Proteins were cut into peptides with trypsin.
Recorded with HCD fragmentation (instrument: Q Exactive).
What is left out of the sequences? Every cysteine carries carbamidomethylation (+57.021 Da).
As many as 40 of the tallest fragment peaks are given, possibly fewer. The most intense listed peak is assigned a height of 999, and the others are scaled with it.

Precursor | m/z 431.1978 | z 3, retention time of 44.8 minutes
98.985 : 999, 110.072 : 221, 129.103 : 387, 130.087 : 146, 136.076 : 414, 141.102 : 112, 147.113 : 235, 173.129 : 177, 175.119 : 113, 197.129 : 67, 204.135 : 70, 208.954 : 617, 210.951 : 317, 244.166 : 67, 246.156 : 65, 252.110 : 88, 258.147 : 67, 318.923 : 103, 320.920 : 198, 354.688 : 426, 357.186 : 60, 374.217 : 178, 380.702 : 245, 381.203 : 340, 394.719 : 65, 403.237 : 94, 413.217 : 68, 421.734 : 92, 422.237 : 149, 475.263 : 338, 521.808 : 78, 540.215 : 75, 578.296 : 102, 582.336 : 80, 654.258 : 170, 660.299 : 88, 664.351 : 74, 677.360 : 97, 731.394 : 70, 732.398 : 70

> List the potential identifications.
1. HNSSNNYTQAR 99%

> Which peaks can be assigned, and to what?
175.119 [y1+] | 246.156 [y2+] | 374.217 [y3+] | 475.263 [y4+] | 252.110 [b2+] | 540.215 [b5+] | 654.258 [b6+] | 357.186 [y3-NH3+] | 110.072 [immonium H] | 136.076 [immonium Y]

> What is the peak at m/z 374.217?
m/z 374.217 is labelled y3+, which refers to the last 3 residues (QAR), charge 1+.